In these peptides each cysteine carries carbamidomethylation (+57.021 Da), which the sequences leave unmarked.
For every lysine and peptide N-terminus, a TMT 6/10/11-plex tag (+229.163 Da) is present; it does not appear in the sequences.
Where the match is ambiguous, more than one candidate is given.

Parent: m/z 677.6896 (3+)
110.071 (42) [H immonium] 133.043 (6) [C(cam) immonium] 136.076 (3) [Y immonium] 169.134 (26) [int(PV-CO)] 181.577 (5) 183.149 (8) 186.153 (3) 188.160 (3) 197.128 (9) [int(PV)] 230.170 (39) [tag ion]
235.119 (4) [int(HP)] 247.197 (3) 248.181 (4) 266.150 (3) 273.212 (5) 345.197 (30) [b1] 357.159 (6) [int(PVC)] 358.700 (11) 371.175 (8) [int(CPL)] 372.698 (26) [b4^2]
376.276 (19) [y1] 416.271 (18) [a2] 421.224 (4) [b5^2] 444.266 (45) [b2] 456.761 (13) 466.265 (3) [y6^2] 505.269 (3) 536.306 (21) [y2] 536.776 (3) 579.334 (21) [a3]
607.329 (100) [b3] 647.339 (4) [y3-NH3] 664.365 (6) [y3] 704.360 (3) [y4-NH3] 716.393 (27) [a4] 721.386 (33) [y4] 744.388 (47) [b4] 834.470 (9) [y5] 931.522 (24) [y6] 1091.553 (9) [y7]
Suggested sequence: DVYHPVCPLGQCK (very strong)
Calculated mass: 2030.0483 Da | Precursor error: -0.7 ppm | Cleavages seen: 12 of 12 | Taxon: Mus musculus | Measured neutral mass: 2030.047 Da

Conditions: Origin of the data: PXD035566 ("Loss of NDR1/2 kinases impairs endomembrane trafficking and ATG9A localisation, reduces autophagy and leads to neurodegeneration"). Organism(s): Mus musculus. Peptides were produced with trypsin as the protease. Tandem mass spectra were obtained on Orbitrap Eclipse by means of HCD fragmentation.